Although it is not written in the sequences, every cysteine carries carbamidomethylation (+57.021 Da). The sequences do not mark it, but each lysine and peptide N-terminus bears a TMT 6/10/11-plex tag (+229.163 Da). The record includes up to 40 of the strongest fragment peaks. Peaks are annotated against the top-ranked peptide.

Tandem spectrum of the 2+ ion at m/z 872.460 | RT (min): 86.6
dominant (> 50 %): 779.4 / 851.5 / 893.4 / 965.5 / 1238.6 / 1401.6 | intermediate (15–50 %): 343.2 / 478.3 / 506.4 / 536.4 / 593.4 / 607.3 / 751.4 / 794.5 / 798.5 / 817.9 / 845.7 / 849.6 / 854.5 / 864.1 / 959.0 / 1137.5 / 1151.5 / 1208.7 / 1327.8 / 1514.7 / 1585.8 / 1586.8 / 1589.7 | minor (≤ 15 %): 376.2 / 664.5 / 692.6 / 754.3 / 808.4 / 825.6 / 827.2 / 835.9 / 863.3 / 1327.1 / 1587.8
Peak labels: 376.2 y1 +K | 536.4 y2 +C | 607.3 y3 +A | 754.3 y4 +F | 851.5 y5 +P | 965.5 y6 +N | 1151.5 y8 +GE | 1238.6 y9 +S | 1401.6 y10 +Y | 343.2 b1 +I | 506.4 b2 +Y | 593.4 b3 +S | 779.4 b5 +GE | 893.4 b6 +N | 1137.5 b8 +PF | 1208.7 b9 +A | 478.3 a2 | 751.4 a5 | 863.3 p-H2O++
Ranked matches:
1. IYSGENPFACK 99%
Modifications: only the fixed ones
Bonds covered: 9 of 10
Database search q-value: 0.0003
Protein: Zinc finger protein OZF (ZNF146, Q15072)

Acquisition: The sample material stems from Homo sapiens. Digestion of the proteins employed trypsin. Measured on Orbitrap Fusion Lumos (CID). Expect fragment mass errors of up to 0.5 m/z.